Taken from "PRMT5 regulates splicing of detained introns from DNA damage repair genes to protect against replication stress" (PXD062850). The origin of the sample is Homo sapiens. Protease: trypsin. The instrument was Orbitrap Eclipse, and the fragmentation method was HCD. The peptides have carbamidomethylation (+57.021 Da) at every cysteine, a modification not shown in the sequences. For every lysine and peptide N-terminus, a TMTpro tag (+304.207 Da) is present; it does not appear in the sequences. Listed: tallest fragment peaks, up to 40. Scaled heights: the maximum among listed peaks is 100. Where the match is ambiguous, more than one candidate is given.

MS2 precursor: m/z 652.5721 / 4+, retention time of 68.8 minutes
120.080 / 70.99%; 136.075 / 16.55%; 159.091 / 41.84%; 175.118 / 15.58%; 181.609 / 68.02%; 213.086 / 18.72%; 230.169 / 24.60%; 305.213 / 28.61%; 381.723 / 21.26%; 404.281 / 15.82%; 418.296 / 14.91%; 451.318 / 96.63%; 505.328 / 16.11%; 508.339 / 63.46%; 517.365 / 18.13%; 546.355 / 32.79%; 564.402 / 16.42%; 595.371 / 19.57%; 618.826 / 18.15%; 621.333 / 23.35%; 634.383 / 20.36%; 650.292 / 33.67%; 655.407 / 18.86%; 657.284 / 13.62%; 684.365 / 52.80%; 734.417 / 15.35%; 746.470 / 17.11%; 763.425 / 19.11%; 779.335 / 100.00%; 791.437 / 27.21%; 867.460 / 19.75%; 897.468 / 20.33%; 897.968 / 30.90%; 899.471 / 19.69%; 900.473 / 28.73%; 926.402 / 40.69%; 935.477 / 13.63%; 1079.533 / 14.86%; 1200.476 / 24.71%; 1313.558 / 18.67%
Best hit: DDDEFCNIWQSLQGSGK (prob. 99%)
Modified residues: only the fixed ones; Monoisotopic mass: 2606.2568 Da; Precursor mass error: +1.0 ppm; Bonds covered: 8 of 16; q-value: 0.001; Protein match: 5'-3' exoribonuclease 1 (XRN1, Q8IZH2); Protein positions: 1229-1245; Taxon: Homo sapiens; Neutral mass: 2606.259 Da
Identified fragments:
ion	m/z
imm. F	120.080
imm. W	159.091
intact tag	305.213
y5-18^2	381.723
y1	451.318
y2	508.339
y3	595.371
y4-18	634.383
b3	650.292
y5-17	763.425
b4	779.335
b5	926.402
b7	1200.476
b8	1313.558